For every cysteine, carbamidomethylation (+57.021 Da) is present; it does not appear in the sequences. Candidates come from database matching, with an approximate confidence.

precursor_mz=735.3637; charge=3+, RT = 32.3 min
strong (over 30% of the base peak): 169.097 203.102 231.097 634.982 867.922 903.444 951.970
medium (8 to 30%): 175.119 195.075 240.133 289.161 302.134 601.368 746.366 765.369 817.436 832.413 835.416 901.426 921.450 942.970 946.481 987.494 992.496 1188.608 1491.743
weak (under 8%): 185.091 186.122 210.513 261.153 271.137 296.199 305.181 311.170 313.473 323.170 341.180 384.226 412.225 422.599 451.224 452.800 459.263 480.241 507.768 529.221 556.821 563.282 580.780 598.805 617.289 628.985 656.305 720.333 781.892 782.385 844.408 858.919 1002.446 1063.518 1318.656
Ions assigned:
- 169.097: internal AP
- 175.119: y_1
- 186.122: internal GK
- 203.102: a_2
- 231.097: b_2
- 240.133: internal APA
- 302.134: b_3
- 311.170: internal APAA
- 341.180: internal PAAT
- 601.368: y_5
- 634.982: y_19 3+
- 746.366: y_14 2+
- 781.892: y_15 2+
- 817.436: y_7
- 832.413: y_16 2+
- 858.919: y_17-H2O 2+
- 867.922: y_17 2+
- 903.444: y_18 2+
- 942.970: y_19-H2O 2+
- 946.481: y_8
- 951.970: y_19 2+
- 987.494: y_20 2+
- 1188.608: y_11
- 1491.743: y_14
Peptide candidates:
1. TEAPAATASSEGGKETDLLAER (secure)
Elemental formula: C90H150N26O38; Mass error: +4.0 ppm; Matched intensity: 72%; From protein: ALG11 mannosyltransferase N-terminal domain-containing protein (TGGT1_246982, S7V0X1); Measured neutral mass: 2203.069 Da; Order not shown by the fragments: T1-E2, S9-E11, G12-K14, T16-D17, L18-E21

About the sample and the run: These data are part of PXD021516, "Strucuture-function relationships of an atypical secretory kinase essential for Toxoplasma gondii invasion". In terms of species, the sample is from Toxoplasma gondii GT1. Peptides were produced with trypsin as the protease. Note that the instrument was Q Exactive Plus.